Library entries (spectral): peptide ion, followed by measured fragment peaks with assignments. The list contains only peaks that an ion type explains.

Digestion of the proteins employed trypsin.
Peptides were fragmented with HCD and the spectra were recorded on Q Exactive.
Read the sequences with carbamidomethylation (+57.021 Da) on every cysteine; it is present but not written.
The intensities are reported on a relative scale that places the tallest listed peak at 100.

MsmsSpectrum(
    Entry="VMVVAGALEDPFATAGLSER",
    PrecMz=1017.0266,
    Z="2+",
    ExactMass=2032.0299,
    ms2=[(175.118,46,"y(1)"),(201.122,16,"internal-LS"),(231.115,48,"b(2)"),(330.184,50,"b(3)"),(401.217,27,"internal-MVVA"),(628.352,24,"b(7)"),(632.332,30,"y(6)"),(733.378,22,"y(7)"),(1048.537,100,"y(10)"),(1163.565,55,"y(11)"),(1292.608,54,"y(12)"),(1405.692,43,"y(13)"),(1476.729,19,"y(14)"),(1533.743,64,"y(15)"),(1604.779,42,"y(16)")]
)
Conf.: 0.90

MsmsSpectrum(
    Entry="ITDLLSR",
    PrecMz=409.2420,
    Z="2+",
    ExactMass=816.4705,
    ms2=[(74.060,2,"immonium T"),(86.097,100,"immonium L/I"),(175.118,7,"y(1)"),(183.112,2,"internal-LS-H2O"),(187.143,21,"a(2)"),(197.126,2,"b(2)-H2O"),(201.123,2,"internal-LS"),(215.138,11,"b(2)"),(262.150,3,"y(2)"),(312.155,3,"b(3)-H2O"),(330.165,3,"b(3)"),(375.233,6,"y(3)"),(488.316,15,"y(4)"),(603.343,28,"y(5)"),(686.375,2,"y(6)-H2O"),(704.390,23,"y(6)")]
)
Conf.: 0.99

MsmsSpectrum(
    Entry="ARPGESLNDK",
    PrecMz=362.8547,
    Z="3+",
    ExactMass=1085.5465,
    ms2=[(84.045,21,"immonium E-H2O"),(84.081,56,"immonium K-NH3"),(86.097,100,"immonium L/I"),(102.055,31,"immonium E"),(129.102,58,"y(1)-H2O"),(130.086,32,"y(1)-NH3"),(147.112,71,"y(1)"),(155.080,15,"internal-PG"),(211.118,95,"b(2)-NH3"),(228.145,40,"b(2)"),(256.131,18,"b(5)++"),(262.138,59,"y(2)"),(284.123,26,"internal-PGE"),(359.154,18,"y(3)-NH3"),(373.170,20,"y(7)-NH3++"),(376.180,68,"y(3)"),(382.217,43,"b(4)"),(421.200,16,"y(8)-H2O++"),(489.264,31,"y(4)"),(511.259,41,"b(5)"),(576.296,45,"y(5)"),(580.278,22,"b(6)-H2O"),(598.292,27,"b(6)")]
)
Conf.: 0.99

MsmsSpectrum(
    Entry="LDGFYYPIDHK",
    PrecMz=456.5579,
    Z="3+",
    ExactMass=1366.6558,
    ms2=[(110.071,15,"immonium H"),(120.080,93,"immonium F"),(129.102,20,"y(1)-H2O"),(130.086,10,"y(1)-NH3"),(136.075,100,"immonium Y"),(147.112,14,"y(1)"),(177.102,19,"internal-GF-CO"),(201.122,15,"a(2)"),(205.097,15,"internal-GF"),(229.117,10,"b(2)"),(284.170,18,"y(2)"),(305.169,10,"y(5)++"),(320.123,18,"internal-DGF"),(609.333,50,"y(5)"),(772.391,10,"y(6)")]
)
Conf.: 0.99